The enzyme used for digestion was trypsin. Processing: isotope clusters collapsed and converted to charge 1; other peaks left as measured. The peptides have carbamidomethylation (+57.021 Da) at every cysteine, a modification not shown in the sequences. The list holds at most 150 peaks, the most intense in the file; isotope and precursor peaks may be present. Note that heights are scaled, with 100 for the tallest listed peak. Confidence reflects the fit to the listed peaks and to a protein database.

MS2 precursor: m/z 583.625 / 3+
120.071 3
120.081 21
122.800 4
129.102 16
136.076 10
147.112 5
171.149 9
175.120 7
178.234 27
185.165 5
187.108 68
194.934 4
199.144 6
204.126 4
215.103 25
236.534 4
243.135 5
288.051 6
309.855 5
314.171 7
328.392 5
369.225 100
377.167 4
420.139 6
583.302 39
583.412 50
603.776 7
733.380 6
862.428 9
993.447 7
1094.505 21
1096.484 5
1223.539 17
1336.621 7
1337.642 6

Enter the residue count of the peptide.
Length: 15 residues.

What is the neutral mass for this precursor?
That works out to 1747.853 Da: (m/z − 1.00728) × 3.

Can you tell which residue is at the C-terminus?
Lysine, written K.

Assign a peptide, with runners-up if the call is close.
DVVVLETMEDIDKDK
Probability: 99%
Runners-up: none in contention

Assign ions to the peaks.
187.11 a2 | 215.10 b2 | 1094.51 y9 | 1223.54 y10 | 129.10 y1-H2O | 862.43 y7 | 1336.62 y11 | 314.17 b3 | 993.45 y8 | 733.38 y6 | 147.11 y1

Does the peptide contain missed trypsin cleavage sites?
The number of missed sites is 1: after K13.

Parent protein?
Reticulocalbin-3 (LOC113508566, A0A7E5X2Q6, Trichoplusia ni), residues 195 to 209.

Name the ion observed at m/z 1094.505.
The ion at m/z 1094.505 is y9, corresponding to the last 9 residues (TMEDIDKDK), charge 1+.

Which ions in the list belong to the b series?
b2 and b3.